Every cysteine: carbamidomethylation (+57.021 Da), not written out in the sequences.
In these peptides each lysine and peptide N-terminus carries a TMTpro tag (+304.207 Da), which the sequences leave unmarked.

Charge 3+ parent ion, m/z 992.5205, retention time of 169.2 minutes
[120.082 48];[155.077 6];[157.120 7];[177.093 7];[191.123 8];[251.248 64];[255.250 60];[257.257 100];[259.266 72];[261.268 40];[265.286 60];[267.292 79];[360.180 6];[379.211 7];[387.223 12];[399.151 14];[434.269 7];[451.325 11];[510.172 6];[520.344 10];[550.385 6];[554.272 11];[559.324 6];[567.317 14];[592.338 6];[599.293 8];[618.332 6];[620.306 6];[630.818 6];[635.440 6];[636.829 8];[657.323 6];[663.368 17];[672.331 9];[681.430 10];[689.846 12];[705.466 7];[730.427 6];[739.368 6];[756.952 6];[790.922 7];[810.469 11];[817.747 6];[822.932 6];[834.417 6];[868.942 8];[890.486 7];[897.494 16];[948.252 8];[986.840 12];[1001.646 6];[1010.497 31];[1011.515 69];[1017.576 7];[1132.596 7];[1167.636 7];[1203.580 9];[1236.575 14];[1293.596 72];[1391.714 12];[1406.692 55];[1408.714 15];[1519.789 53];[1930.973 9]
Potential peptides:
- PVCSFDPEGLIFAAGVNSEMVK: high
PTMs: only the fixed ones | Elemental formula: C121[13C]14H213N27[15N]4O39S2 | Theoretical neutral mass: 2974.5429 Da | Precursor mass error: -1.1 ppm | Bonds covered: 11 of 21 | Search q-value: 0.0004 | Residues whose order the peaks leave open: P1-D6, P7-E8, F12-A14, G15-N17
Peak identities:
451.325 → y1
550.385 → y2
681.430 → y3
810.469 → y4
897.494 → y5
1167.636 → y8
1010.497 → b6
1236.575 → b8
1293.596 → b9
1406.692 → b10
1519.789 → b11
986.840 → parent-NH3+++
399.151 → internal DPEG
120.082 → imm(F)

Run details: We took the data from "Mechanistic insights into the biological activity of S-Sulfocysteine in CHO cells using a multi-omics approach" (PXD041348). The sample material stems from Cricetulus griseus. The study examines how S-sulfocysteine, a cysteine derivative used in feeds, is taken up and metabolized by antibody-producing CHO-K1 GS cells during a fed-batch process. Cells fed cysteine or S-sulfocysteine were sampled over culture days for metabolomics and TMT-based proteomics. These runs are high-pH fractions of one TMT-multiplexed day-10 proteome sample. Experimental condition: run type: fraction series; strain: CHO-K1 GS; material: cells; extract: tryptic peptides, high pH reversed-phase fraction; fraction: fraction 3. Cleavage enzyme: trypsin. Tandem mass spectra were obtained on timsTOF Pro.